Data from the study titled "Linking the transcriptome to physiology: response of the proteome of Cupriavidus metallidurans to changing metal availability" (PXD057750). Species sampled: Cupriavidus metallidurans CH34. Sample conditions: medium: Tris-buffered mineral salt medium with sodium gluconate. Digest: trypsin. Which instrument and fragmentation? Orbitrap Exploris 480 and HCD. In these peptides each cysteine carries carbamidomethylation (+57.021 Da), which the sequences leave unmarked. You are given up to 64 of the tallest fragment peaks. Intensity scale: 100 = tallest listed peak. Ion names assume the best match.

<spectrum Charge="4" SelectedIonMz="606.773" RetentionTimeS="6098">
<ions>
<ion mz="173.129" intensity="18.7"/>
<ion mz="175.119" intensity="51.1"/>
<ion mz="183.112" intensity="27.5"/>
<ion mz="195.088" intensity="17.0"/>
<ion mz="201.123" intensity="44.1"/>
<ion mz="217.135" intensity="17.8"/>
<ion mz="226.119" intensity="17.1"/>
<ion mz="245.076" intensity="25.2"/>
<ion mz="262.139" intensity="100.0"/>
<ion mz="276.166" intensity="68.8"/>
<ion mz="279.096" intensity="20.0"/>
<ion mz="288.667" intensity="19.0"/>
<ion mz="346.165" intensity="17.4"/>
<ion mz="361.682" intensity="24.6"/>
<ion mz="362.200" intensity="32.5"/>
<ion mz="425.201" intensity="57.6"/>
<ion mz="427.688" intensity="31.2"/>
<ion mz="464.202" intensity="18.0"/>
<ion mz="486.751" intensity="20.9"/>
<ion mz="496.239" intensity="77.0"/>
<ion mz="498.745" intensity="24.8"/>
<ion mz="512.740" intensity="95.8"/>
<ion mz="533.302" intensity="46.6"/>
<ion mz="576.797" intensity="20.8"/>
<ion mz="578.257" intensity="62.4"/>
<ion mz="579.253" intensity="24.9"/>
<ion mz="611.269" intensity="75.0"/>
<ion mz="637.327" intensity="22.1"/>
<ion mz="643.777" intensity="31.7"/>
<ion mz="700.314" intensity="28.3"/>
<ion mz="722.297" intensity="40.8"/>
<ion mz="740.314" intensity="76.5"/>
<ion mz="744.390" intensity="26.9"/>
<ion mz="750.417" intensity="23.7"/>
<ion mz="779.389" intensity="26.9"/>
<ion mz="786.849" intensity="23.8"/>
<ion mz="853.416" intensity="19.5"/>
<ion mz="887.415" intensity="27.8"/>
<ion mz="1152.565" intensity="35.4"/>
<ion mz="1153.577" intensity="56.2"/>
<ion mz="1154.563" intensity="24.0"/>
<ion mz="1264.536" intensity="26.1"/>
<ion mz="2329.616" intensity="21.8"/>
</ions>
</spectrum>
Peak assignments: 262.139: y2, 425.201: y3, 611.269: y5, 740.314: y6, 496.239: b5, 887.415: b8, 512.740: b9++, 578.257: b10++, 643.777: b11++, 700.314: b12++, 722.297: y6-H2O, 195.088: internal-GH, 245.076: internal-ED, 279.096: internal-YD
Top candidate: IGHGMIYDHMMLDGLEDAYDK
Est. probability: 99%
PTMs: none
Formula: C105H158N26O34S3
Monoisotopic mass: 2423.0596 Da
Share of listed intensity explained: 47%
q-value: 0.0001
Protein: Acetyl-CoA acetyltransferase (atoB, Q1LS84)
Protein's organism: Cupriavidus metallidurans
Neutral mass: 2423.063 Da